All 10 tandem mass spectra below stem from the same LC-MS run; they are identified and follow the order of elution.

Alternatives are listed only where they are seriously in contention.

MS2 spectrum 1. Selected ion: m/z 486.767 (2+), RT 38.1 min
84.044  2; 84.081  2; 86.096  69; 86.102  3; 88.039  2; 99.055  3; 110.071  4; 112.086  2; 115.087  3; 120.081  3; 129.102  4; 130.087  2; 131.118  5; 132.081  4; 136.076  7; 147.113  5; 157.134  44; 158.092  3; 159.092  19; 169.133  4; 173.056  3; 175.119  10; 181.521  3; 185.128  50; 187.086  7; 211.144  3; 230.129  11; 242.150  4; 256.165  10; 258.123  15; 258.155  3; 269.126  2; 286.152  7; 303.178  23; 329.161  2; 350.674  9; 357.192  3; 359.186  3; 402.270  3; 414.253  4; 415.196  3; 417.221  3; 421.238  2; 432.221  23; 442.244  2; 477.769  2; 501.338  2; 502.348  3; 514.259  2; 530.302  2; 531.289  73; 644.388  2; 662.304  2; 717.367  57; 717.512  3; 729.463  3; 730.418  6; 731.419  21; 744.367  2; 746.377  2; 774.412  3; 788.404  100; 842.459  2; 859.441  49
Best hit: LAAWVEQR
Probability: 99%
Explained intensity: 81%; Backbone bonds with an ion: 7 of 7
Labelled peaks:
y1: 175.12
y2: 303.18
y3: 432.22
y4: 531.29
y5: 717.37
y5(2+): 359.19
y6: 788.40
y7: 859.44
b2: 185.13
b3: 256.17
b4: 442.24
y1-17: 158.09
y2-17: 286.15
y3-17: 415.20
y4-17: 514.26
y5-17(2+): 350.67
a2: 157.13
int. AW-28: 230.13
int. AW: 258.12
int. AAW: 329.16
int. AWV: 357.19
imm(E-18): 84.04
imm(L/I): 86.10
imm(R-17): 112.09
imm(W): 159.09

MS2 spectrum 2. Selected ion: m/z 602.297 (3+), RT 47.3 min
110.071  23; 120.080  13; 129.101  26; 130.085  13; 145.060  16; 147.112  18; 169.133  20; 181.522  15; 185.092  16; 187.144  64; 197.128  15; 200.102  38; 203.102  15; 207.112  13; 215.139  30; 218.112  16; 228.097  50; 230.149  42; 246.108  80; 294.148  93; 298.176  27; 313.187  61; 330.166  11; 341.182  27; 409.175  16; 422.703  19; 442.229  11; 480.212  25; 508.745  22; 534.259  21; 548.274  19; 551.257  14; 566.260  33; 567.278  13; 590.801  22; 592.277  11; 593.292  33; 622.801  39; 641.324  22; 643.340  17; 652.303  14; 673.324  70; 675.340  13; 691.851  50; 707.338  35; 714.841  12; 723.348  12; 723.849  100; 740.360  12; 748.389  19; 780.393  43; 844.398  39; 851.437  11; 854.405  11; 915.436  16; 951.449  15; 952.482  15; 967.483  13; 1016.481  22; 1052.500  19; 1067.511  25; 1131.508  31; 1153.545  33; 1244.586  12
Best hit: SGTLTTLDTAHNIADM(ox)K
Probability: 99%
Explained intensity: 78%; Backbone bonds with an ion: 15 of 16
Labelled peaks:
y1: 147.11
y2: 294.15
y3: 409.18
y4: 480.21
y5: 593.29
y6: 707.34
y7: 844.40
y7(2+): 422.70
y8: 915.44
y9: 1016.48
y9(2+): 508.75
y10: 1131.51
y10(2+): 566.26
y11: 1244.59
y11(2+): 622.80
y12(2+): 673.32
y13(2+): 723.85
y14(2+): 780.39
b2: 145.06
b3: 246.11
y1-18: 129.10
y1-17: 130.09
y2-64: 230.15
y6-64: 643.34
y8-64: 851.44
y9-64: 952.48
y10-64: 1067.51
y10-64(2+): 534.26
y11-64(2+): 590.80
y12-64(2+): 641.32
y13-64(2+): 691.85
y13-18(2+): 714.84
y14-64(2+): 748.39
b3-18: 228.10
b4-18: 341.18
b5-18: 442.23
a3: 218.11
int. TT-18: 185.09
int. TL-28: 187.14
int. TL-18: 197.13
int. TT: 203.10
int. TL: 215.14
int. TLD: 330.17
imm(H): 110.07

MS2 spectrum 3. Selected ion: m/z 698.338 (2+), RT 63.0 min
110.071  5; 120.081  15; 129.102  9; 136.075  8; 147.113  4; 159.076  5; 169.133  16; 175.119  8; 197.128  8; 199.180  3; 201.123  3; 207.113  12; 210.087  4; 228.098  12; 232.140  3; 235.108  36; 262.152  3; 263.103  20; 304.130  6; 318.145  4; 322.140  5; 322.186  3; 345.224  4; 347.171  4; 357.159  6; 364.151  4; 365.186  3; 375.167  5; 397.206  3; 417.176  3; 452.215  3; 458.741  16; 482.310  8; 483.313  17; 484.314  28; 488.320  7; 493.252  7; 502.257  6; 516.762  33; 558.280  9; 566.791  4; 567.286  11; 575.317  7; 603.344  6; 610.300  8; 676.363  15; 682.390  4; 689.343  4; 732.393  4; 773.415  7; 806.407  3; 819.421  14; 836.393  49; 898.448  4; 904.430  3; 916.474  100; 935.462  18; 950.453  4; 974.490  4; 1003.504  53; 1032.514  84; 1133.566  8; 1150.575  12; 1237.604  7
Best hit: ASSFSPSEDLLSR
Probability: 90%
Explained intensity: 45%; Backbone bonds with an ion: 10 of 12
Labelled peaks:
y1: 175.12
y2: 262.15
y4: 488.32
y5: 603.34
y6: 732.39
y7: 819.42
y8: 916.47
y8(2+): 458.74
y9: 1003.50
y9(2+): 502.26
y10: 1150.58
y11: 1237.60
b2: 159.08
y9-18(2+): 493.25
y10-18(2+): 566.79
y11-18(2+): 610.30
b3-18: 228.10
b4-18: 375.17
precursor-18(2+): 689.34
int. LS: 201.12
int. SF-28: 207.11
int. SF: 235.11
int. SSF-18: 304.13
int. SSF: 322.14
imm(F): 120.08

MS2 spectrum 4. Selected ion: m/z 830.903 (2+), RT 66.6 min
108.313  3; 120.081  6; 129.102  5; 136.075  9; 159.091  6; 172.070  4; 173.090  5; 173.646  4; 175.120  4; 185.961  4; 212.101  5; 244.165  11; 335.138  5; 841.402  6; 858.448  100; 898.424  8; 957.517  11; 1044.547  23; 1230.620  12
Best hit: EEATWSVPPSAYAPR
Probability: 90%
Explained intensity: 74%; Backbone bonds with an ion: 5 of 14
Labelled peaks:
y1: 175.12
y8: 858.45
y9: 957.52
y10: 1044.55
y11: 1230.62
int. AT: 173.09
imm(Y): 136.08
imm(W): 159.09

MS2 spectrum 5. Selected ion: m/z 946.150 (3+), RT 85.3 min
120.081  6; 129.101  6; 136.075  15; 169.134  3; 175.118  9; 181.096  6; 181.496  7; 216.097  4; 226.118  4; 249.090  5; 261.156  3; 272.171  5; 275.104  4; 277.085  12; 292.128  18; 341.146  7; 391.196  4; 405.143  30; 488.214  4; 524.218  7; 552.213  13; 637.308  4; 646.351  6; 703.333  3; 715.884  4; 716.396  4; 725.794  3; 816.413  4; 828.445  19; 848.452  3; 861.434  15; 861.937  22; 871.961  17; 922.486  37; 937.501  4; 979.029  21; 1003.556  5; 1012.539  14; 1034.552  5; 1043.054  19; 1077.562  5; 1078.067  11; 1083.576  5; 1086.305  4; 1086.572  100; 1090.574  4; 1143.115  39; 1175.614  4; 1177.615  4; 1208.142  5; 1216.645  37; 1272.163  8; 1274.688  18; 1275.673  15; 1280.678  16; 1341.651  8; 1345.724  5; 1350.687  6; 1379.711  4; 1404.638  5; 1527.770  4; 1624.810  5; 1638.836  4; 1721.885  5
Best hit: M(ox)EQFISQLTSPQRPSSPLFPSSSLR
Probability: 99%
Explained intensity: 65%; Backbone bonds with an ion: 14 of 24
Labelled peaks:
y1: 175.12
y6: 646.35
y9: 1003.56
y11: 1177.62
y13(2+): 715.88
y15(2+): 828.45
y16(2+): 871.96
y17(2+): 922.49
y18(2+): 979.03
y19(2+): 1043.05
y20(2+): 1086.57
y21(2+): 1143.12
y22(2+): 1216.65
y23(2+): 1280.68
b2: 277.09
b3: 405.14
b4: 552.21
y19-17(2+): 1034.55
y20-18(2+): 1077.56
y20-17(2+): 1078.07
y22-17(2+): 1208.14
y23-17(2+): 1272.16
b3-64: 341.15
b4-64: 488.21
a2: 249.09
a4: 524.22
int. SQ: 216.10
int. PQ: 226.12
imm(F): 120.08

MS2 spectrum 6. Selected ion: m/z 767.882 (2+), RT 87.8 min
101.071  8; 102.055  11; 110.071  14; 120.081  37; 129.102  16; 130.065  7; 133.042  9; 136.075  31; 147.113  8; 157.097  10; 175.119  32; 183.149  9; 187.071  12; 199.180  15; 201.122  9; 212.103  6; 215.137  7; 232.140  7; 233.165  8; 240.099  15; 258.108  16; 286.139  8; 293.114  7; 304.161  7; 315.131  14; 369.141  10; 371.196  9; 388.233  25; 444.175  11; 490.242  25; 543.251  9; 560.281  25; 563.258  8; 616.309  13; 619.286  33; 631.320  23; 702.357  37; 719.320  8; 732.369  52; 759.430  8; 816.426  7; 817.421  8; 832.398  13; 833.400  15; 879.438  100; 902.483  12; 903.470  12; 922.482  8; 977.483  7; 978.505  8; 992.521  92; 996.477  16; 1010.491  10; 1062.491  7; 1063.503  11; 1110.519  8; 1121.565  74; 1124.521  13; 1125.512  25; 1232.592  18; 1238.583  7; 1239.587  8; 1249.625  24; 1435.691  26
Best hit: VGEQELFLEWER
Probability: 99%
Explained intensity: 58%; Backbone bonds with an ion: 11 of 11
Labelled peaks:
y1: 175.12
y2: 304.16
y3: 490.24
y4: 619.29
y5: 732.37
y6: 879.44
y7: 992.52
y8: 1121.57
y9: 1249.63
y11: 1435.69
b2: 157.10
b3: 286.14
y9-17: 1232.59
y9-18(2+): 616.31
a2: 129.10
int. GE: 187.07
int. EQ-18: 240.10
int. EQ: 258.11
int. GEQ: 315.13
int. QEL: 371.20
int. GEQE: 444.18
imm(Q): 101.07
imm(E): 102.06
imm(F): 120.08

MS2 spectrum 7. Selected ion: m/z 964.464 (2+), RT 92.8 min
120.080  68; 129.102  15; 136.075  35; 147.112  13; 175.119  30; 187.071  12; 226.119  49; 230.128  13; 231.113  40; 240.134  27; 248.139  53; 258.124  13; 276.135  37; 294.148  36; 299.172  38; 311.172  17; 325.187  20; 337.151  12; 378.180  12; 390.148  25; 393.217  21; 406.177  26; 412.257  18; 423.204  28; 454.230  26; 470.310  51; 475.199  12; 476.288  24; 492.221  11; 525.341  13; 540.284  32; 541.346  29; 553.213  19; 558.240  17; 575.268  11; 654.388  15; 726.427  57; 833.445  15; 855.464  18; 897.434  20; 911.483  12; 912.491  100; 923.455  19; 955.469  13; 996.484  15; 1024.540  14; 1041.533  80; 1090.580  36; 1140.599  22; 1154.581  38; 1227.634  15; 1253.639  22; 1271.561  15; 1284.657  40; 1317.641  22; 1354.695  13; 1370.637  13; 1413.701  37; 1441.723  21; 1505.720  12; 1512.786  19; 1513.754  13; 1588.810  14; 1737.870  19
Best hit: QFFSTYGTVEEVFVM(ox)K
Probability: 99%
Explained intensity: 39%; Backbone bonds with an ion: 9 of 15
Labelled peaks:
y1: 147.11
y2: 294.15
y3: 393.22
y4: 540.28
y7: 897.43
y10: 1154.58
y11: 1317.64
y13: 1505.72
b2: 276.14
b3: 423.20
y1-18: 129.10
y4-64: 476.29
y7-64: 833.45
y10-64: 1090.58
y11-64: 1253.64
y12-64: 1354.70
y13-64: 1441.72
b2-18: 258.12
b3-17: 406.18
b4-18: 492.22
b11-18: 1271.56
b12-18: 1370.64
a2: 248.14
imm(F): 120.08
imm(Y): 136.08
Looks chimeric with: GLQLLEAGELEPQVEGSVEGEGQAPVVR, 3+, precursor 964.17. Ions: y1 175.12, b3 299.17, b4 412.26, y4 470.31, b5 525.34, y5 541.35, y7 726.43, y8 855.46, b9 911.48, y9 912.49, y10 1041.53, y11 1140.60, y12 1227.63, y13 1284.66, y14 1413.70, y17 1737.87

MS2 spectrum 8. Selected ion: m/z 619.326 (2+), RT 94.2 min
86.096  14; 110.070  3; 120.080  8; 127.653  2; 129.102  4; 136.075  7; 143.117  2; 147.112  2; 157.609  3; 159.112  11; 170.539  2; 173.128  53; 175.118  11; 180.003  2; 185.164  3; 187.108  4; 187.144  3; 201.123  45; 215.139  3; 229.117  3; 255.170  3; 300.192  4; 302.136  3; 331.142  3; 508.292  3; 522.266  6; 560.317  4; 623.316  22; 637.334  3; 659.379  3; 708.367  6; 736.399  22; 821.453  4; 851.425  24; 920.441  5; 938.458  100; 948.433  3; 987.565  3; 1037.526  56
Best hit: SLVSDLTEAFR
Probability: 99%
Explained intensity: 86%; Backbone bonds with an ion: 7 of 10
Labelled peaks:
y1: 175.12
y4: 522.27
y5: 623.32
y6: 736.40
y7: 851.43
y8: 938.46
y9: 1037.53
b2: 201.12
b3: 300.19
y8-18: 920.44
a2: 173.13
int. VS-28: 159.11
int. VS: 187.11
int. LT-28: 187.14
int. LT: 215.14
int. DL: 229.12
int. VSD: 302.14
imm(L/I): 86.10
imm(F): 120.08

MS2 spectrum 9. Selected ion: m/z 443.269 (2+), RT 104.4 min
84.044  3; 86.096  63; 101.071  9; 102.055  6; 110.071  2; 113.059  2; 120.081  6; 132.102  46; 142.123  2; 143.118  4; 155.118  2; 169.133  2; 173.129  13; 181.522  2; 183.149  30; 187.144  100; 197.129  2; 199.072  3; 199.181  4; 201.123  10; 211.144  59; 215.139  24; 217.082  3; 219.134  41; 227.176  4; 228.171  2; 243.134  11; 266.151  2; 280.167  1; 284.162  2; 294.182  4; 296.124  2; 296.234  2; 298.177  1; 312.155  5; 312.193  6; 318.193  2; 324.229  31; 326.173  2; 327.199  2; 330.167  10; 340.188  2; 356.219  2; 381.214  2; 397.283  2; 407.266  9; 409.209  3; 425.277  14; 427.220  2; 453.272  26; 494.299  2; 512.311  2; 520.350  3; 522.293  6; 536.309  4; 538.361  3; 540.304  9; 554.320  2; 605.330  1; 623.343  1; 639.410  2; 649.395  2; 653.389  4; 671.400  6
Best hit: TLPLLESL
Probability: 99%
Explained intensity: 85%; Backbone bonds with an ion: 6 of 7
Labelled peaks:
y1: 132.10
y2: 219.13
y6: 671.40
b2: 215.14
b3: 312.19
b4: 425.28
b5: 538.36
y2-18: 201.12
y3-18: 330.17
y6-18: 653.39
b2-18: 197.13
b3-18: 294.18
b4-18: 407.27
b5-18: 520.35
b6-18: 649.40
a2: 187.14
a4: 397.28
int. LP-28: 183.15
int. ES-18: 199.07
int. LL-28: 199.18
int. LP: 211.14
int. ES: 217.08
int. LL: 227.18
int. LE: 243.13
int. LPL: 324.23
int. LLE: 356.22
int. PLLE: 453.27
int. PLLES: 540.30
imm(E-18): 84.04
imm(L/I): 86.10
imm(E): 102.06

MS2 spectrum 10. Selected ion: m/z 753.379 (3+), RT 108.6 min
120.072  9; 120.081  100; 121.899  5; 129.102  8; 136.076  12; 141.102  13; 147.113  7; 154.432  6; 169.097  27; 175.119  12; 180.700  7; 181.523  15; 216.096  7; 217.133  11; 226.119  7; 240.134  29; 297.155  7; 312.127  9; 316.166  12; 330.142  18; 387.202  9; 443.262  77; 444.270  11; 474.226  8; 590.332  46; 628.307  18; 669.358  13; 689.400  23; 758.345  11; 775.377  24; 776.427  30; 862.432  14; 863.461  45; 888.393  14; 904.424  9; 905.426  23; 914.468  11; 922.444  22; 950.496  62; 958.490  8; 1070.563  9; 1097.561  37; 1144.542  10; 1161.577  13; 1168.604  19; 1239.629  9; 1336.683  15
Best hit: NSQLNAFFPAAFSSSVFPAGAK
Probability: 99%
Explained intensity: 82%; Backbone bonds with an ion: 14 of 21
Labelled peaks:
y1: 147.11
y5: 443.26
y6: 590.33
y7: 689.40
y8: 776.43
y9: 863.46
y10: 950.50
y11: 1097.56
y12: 1168.60
y13: 1239.63
y14: 1336.68
b3: 330.14
b6: 628.31
b7: 775.38
b8: 922.44
b11: 1161.58
y1-18: 129.10
b3-18: 312.13
b7-17: 758.35
b8-18: 904.42
b8-17: 905.43
b11-17: 1144.54
int. PA-28: 141.10
int. PA: 169.10
int. SQ: 216.10
int. PAG: 226.12
int. PAA: 240.13
int. PAGA: 297.16
int. FPA: 316.17
int. FPAA: 387.20
imm(F): 120.08

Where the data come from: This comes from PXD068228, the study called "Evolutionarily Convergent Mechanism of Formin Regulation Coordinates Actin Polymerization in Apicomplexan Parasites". Species: Toxoplasma gondii ME49. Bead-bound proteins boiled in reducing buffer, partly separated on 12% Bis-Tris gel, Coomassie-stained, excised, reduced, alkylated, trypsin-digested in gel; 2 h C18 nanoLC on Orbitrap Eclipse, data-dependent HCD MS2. The sample: strain: ME49; extract: in-gel tryptic digest. The enzyme used for digestion was trypsin. The instrument used was Orbitrap Eclipse.